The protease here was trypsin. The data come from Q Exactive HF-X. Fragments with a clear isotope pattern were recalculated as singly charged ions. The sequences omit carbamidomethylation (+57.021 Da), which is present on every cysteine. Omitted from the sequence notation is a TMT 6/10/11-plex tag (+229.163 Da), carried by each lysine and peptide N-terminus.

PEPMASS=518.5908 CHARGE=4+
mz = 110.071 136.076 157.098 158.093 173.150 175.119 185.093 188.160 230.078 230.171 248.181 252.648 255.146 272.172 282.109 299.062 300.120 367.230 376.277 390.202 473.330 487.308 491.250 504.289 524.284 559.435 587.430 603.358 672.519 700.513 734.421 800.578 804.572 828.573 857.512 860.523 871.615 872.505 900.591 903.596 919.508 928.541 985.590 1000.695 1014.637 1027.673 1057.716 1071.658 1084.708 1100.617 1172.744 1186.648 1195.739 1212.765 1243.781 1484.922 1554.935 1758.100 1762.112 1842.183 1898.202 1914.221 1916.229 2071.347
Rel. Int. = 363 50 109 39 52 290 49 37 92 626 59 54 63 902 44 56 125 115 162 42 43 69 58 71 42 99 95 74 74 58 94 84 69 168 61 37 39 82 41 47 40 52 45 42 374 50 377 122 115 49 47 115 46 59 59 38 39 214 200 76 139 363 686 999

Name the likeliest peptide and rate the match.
{"KLQAN[Deamidated]GPVAKK": "98%"}

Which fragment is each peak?
tag ion at 230.171; y1 at 376.277; a1 at 559.435; b1 at 587.430; a2 at 672.519; b2 at 700.513; a3 at 800.578; y3 at 804.572; b3 at 828.573; y5 at 1000.695; b5 at 1014.637; y6 at 1057.716; b6 at 1071.658; y7 at 1172.744; y8 at 1243.781; y10 at 1484.922; p at 2071.347